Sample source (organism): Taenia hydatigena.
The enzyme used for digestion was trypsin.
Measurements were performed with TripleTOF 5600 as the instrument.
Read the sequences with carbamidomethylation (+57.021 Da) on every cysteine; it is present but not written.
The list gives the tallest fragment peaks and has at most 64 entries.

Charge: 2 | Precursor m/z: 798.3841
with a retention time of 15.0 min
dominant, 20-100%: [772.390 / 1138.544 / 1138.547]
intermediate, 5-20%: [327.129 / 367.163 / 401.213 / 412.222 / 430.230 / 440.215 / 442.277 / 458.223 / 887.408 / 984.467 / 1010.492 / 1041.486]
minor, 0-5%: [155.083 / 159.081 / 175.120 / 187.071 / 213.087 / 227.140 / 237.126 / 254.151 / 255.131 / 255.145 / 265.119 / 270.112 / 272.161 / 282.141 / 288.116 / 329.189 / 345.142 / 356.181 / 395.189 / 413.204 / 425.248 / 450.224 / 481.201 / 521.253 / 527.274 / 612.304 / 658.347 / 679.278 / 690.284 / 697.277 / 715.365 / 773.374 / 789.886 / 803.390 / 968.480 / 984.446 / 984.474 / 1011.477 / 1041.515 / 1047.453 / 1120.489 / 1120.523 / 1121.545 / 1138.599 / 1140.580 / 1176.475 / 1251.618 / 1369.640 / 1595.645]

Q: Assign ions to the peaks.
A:
175.120: y1 +R
442.277: y4 +PGL
658.347: y6 +SE
715.365: y7 +G
772.390: y8 +G
887.408: y9 +D
984.474: y10 +P
1041.486: y11 +G
521.253: y11 2+
1138.547: y12 +P
1251.618: y13 +L
187.071: b2 +GE
288.116: b3 +T
345.142: b4 +G
458.223: b5 +L
612.304: b7 +PG
425.248: y4-NH3
1120.523: y12-H2O
270.112: b3-H2O
327.129: b4-H2O
440.215: b5-H2O
430.230: a5
789.886: parent-NH3 2+
213.087: internal PD
254.151: internal TGL-H2O
272.161: internal TGL
367.163: internal PGPD
481.201: internal PGPDGG

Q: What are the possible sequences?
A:
#1 GETGLPGPDGGSEPGLR (99%)

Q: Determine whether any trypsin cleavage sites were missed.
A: None.

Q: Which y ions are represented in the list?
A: y1, y4, y6, y7, y8, y9, y10, y11, y12 and y13.